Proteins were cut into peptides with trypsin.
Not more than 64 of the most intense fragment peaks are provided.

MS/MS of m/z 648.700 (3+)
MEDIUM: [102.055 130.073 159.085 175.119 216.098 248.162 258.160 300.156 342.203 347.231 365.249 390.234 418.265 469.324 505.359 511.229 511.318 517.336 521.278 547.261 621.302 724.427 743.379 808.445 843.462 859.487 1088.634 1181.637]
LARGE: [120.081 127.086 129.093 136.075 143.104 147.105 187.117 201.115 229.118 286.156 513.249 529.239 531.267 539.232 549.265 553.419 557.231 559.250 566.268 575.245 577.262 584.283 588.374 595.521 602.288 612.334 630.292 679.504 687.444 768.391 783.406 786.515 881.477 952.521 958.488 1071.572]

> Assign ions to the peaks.
248.162 -> y2 +TK; 347.231 -> y3 +V; 418.265 -> y4 +A; 588.374 -> y6 +GL; 687.444 -> y7 +V; 786.515 -> y8 +V; 1088.634 -> y11 +SSQ; 286.156 -> b2 +VW; 743.379 -> b7; 258.160 -> a2; 102.055 -> immonium E

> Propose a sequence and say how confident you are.
VWTLGEGLSSQVVGLAVTK (prob. 0.99)

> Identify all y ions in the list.
y2, y3, y4, y6, y7, y8 and y11.

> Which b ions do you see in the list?
b2 and b7.

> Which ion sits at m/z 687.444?
For m/z 687.444, the assignment is y7: the last 7 residues (VGLAVTK), charge 1+.